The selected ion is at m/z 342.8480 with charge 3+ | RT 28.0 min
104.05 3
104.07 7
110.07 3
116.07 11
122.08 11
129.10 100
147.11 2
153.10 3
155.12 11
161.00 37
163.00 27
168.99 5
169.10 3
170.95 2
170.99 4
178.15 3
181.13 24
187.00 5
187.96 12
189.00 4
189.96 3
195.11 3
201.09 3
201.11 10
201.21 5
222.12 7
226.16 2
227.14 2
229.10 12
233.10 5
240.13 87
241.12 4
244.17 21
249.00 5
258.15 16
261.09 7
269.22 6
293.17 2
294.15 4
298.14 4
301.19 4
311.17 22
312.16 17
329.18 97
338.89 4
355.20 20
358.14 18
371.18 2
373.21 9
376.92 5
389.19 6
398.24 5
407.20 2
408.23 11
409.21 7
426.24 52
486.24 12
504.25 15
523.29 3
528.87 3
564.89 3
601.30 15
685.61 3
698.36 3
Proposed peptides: {"KEAPPMEKP": "99%"}
Formula: C45H75N11O14S
Mass error: +0.6 ppm
Cleavages seen: 7 of 8
Protein's organism: Homo sapiens
Precursor neutral mass: 1025.522 Da
Annotated peaks:
ion	m/z
b(3)	329.18
b(2)-18	240.13
b(4)	426.24
b(3)-18	311.17
y(2)	244.17
y(3)-18	355.20
internal PME	358.14
b(3)-17	312.16
b(2)	258.15
y(5)	601.30
y(4)	504.25
y(4)-18	486.24
internal PM	229.10
y(1)	116.07
b(4)-18	408.23
internal PM-28	201.11
y(3)	373.21
b(4)-17	409.21
internal ME	261.09
internal MEK	389.19
internal ME-28	233.10
a(4)	398.24
a(3)	301.19
internal EAP	298.14
b(2)-17	241.12
imm. M	104.05
internal AP	169.10
internal EA	201.09
b(5)	523.29
internal PP	195.11
y(6)	698.36
y(2)-18	226.16
internal MEK-18	371.18
y(2)-17	227.14

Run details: Sample organism: Homo sapiens. Recorded for this sample: strain: HCT116; material: colon cancer cells. A protease was not used on the sample before the peptides were measured. MS used: Orbitrap Fusion Lumos.